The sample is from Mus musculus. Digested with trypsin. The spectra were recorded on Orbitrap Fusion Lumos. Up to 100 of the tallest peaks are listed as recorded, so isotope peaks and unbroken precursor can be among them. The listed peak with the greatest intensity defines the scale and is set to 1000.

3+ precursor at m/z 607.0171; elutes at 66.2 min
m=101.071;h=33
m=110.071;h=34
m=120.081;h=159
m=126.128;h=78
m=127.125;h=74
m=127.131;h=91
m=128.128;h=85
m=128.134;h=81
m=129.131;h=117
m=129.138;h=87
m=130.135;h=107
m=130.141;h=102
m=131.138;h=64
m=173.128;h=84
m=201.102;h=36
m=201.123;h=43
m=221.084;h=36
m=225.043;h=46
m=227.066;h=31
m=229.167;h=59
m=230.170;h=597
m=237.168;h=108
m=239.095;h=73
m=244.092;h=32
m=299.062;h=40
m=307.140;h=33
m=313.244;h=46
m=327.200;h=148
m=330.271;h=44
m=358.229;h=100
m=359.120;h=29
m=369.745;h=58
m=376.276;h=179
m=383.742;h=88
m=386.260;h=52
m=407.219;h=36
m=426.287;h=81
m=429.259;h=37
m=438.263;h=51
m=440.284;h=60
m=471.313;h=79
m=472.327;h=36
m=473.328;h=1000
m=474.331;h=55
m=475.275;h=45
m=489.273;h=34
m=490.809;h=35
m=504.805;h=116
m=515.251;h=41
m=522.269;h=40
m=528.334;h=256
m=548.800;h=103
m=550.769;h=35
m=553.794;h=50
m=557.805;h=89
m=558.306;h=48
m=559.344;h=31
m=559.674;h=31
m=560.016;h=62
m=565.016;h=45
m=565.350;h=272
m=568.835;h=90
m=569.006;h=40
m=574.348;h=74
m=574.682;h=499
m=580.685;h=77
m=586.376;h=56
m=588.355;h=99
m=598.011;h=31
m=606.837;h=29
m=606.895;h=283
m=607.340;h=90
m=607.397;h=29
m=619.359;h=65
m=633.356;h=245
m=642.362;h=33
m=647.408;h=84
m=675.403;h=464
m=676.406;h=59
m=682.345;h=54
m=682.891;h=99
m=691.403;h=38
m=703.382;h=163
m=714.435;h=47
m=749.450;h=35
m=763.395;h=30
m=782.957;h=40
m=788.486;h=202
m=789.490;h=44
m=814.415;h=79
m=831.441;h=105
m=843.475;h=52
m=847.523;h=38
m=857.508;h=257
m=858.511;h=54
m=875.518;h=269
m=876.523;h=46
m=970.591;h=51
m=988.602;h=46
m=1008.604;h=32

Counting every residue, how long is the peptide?
The peptide has 12 residues.

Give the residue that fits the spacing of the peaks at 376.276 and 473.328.
Delta = 97.052; match: proline (P) (residue mass 97.053).

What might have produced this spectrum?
{"(tmt)-QIGFLSLQDDPK(tmt)": "confident, 99%"}

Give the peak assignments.
376.276 y1 +K(tmt)
473.328 y2 +P
237.168 y2^2
588.355 y3 +D
703.382 y4 +D
831.441 y5 +Q
358.229 b1 +(tmt)-Q
471.313 b2 +I
528.334 b3 +G
675.403 b4 +F
788.486 b5 +L
875.518 b6 +S
988.602 b7 +L
814.415 y5-17
407.219 y5-18^2
857.508 b6-18
970.591 b7-18
647.408 a4
847.523 a6
173.128 int(LS-28)
201.123 int(LS)
244.092 int(QD)
359.120 int(QDD)
101.071 Imm-Q
120.081 Imm-F
230.170 tag ion
126.128 reporter
127.125 reporter
127.131 reporter
128.128 reporter
128.134 reporter
129.131 reporter
129.138 reporter
130.135 reporter
130.141 reporter
131.138 reporter
474.331 y2 13C
676.406 b4 13C
789.490 b5 13C
858.511 b6-18 13C
876.523 b6 13C

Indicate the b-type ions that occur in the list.
b1, b2, b3, b4, b5, b6 and b7.

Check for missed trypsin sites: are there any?
No missed cleavages.

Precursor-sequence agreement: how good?
Against the calculated m/z of 607.0170, the error is +0.1 ppm.